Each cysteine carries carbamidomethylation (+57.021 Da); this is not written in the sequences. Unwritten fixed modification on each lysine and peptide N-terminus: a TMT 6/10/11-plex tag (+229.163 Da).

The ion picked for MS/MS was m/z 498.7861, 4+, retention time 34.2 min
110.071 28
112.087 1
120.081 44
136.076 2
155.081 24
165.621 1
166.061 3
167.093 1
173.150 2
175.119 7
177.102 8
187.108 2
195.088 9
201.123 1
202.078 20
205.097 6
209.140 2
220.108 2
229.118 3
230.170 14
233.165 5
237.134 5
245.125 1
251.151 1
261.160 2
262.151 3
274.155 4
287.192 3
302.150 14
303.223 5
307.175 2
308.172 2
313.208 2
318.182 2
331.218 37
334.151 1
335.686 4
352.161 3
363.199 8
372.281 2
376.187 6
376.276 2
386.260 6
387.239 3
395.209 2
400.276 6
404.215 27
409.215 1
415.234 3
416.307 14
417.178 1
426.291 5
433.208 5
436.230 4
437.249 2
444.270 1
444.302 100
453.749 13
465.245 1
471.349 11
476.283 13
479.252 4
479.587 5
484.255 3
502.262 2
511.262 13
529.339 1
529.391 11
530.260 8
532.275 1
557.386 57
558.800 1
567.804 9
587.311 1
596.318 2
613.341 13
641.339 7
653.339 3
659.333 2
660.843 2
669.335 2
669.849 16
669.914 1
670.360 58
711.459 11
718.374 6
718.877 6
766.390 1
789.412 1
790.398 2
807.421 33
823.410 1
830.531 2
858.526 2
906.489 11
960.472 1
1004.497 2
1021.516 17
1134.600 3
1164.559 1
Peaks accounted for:
  110.071 imm(H)
  112.087 imm(R-NH3)
  120.081 imm(F)
  155.081 internal PG
  167.093 internal HG-CO
  175.119 y1
  177.102 internal GF-CO
  195.088 internal HG
  201.123 internal ID-CO
  205.097 internal GF
  209.140 internal VH-CO
  229.118 internal ID
  230.170 intact tag
  233.165 internal FI-CO
  237.134 internal VH
  245.125 y2-NH3
  251.151 internal HL
  261.160 internal FI
  262.151 y2
  302.150 internal PGF
  303.223 a1
  307.175 y5++
  308.172 internal GHL
  318.182 internal GFI
  331.218 b1
  335.686 y6++
  352.161 internal DVH
  363.199 y3
  376.187 internal FID
  395.209 y7-H2O++
  404.215 y7++
  415.234 internal LPGF
  416.307 a2
  426.291 b2-H2O
  433.208 internal GFID
  444.302 b2
  453.749 y8++
  465.245 internal IDVH
  476.283 y4
  479.252 y13+++
  479.587 y13+++ isotope
  502.262 y9-H2O++
  511.262 y9++
  529.391 a3
  530.260 internal PGFID
  557.386 b3
  558.800 y10-H2O++
  567.804 y10++
  596.318 y5-NH3
  613.341 y5
  641.339 y11++
  653.339 y6-NH3
  660.843 y12-H2O++
  669.849 y12++
  670.360 y6
  711.459 b5
  718.374 y13++
  718.877 y13++ isotope
  789.412 y7-H2O
  790.398 y7-NH3
  807.421 y7
  830.531 a6
  858.526 b6
  906.489 y8
  1004.497 y9-NH3
  1021.516 y9
  1134.600 y10
Possible identities:
1) TLLPGFIDVHGHLTSR 99%
Mass error: -0.1 ppm; Share of listed intensity explained: 88%; Residues the ladder does not order: none

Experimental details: The sample was sourced from Chryseobacterium sp. P567. Conditions of this sample: strain: WX1; material: cells; time: 24 h; medium: doxycycline degradation medium. The peptides come from proteins digested with trypsin. The fragmentation method was HCD, and the measurements were made on Orbitrap Exploris 480.